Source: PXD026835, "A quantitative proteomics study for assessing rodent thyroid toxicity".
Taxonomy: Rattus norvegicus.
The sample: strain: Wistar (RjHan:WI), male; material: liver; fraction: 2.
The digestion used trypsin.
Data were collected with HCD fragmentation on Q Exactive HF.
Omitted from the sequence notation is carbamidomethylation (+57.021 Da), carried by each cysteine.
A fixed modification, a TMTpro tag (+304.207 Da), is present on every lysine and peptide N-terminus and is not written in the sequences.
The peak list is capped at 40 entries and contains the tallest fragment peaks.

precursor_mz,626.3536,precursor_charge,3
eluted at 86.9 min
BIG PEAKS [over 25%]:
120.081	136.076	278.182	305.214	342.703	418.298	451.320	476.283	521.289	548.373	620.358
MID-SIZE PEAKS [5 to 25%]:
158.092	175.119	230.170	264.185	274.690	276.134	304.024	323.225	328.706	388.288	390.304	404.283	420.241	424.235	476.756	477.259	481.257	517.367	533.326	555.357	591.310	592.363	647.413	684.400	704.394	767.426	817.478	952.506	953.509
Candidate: IHEYNVLLDTLSR, 99%
Mass error: +0.6 ppm | Protein match: Alpha-2-macroglobulin receptor-associated protein (Lrpap1, Q99068) | Organism: Rattus norvegicus
Peak annotations:
175.119 y(1)
476.283 y(4)
591.310 y(5)
704.394 y(6)
817.478 y(7)
418.298 b(1)
555.357 b(2)
278.182 b(2)++
684.400 b(3)
342.703 b(3)++
424.235 b(4)++
481.257 b(5)++
158.092 y(1)-NH3
390.304 a(1)
136.076 Y immonium
305.214 tag ion